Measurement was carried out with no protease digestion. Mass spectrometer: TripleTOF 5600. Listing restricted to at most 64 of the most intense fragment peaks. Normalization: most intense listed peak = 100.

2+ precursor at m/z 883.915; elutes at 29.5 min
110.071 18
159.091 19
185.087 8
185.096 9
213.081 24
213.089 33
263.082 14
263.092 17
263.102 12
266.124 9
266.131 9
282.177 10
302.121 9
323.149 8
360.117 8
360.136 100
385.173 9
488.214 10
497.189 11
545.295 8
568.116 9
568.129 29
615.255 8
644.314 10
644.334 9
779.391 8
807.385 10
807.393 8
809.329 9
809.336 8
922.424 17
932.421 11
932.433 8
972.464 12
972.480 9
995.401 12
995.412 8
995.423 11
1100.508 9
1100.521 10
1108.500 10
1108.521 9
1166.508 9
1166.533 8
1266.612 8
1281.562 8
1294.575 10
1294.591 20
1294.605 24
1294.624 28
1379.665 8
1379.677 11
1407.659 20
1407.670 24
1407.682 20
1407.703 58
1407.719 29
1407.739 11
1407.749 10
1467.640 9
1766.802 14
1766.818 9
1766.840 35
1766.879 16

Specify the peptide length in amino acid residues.
It contains 15 residues.

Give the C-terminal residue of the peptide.
E (glutamate).

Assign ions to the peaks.
| m/z | ion |
|---|---|
| 110.071 | imm H |
| 159.091 | imm W |
| 263.092 | y2 |
| 282.177 | b3-H2O |
| 323.149 | int(QHG) |
| 360.136 | y3 |
| 488.214 | int(SVWD) |
| 932.421 | y8 |
| 972.464 | b8 |
| 1100.521 | b9 |
| 1166.533 | y10 |
| 1266.612 | a11 |
| 1281.562 | y11 |
| 1294.591 | b11 |
| 1379.677 | a12 |
| 1407.682 | b12 |
| 1467.640 | y12 |
| 1766.818 | p |

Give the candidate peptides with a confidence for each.
LSVWDYAHQHGIPDE
Match confidence: 99%
Competing matches: none close